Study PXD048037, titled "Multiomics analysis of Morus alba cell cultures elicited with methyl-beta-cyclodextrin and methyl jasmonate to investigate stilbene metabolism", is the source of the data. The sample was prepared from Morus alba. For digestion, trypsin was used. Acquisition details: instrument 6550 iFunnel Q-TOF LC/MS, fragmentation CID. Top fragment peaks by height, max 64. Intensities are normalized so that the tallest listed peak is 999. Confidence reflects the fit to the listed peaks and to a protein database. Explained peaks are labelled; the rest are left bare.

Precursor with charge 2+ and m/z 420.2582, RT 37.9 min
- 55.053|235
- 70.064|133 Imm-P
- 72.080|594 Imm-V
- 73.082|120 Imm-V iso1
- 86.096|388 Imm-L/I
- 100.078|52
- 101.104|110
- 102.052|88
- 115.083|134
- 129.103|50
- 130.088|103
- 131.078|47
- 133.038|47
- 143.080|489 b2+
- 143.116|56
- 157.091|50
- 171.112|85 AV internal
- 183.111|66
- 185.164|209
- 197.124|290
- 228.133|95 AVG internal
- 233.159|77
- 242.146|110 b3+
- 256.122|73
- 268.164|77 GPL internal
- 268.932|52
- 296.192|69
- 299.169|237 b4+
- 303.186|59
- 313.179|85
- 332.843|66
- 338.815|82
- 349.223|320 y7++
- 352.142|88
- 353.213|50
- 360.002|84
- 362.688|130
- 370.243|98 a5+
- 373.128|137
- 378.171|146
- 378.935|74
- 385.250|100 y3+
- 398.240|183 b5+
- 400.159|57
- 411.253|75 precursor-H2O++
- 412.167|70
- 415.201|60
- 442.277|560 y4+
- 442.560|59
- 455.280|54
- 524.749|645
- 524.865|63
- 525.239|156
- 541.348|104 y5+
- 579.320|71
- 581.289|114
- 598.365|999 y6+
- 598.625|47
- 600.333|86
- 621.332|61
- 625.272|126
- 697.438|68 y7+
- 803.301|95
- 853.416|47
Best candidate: AAVGVGPLR, probability 98%
Modifications: none; Chemical formula: C37H66N12O10; Backbone bonds with an ion: 5 of 8; From protein: SCP domain-containing protein (L484_011731, W9RXA0); Location: 47-55; Measured neutral mass: 838.502 Da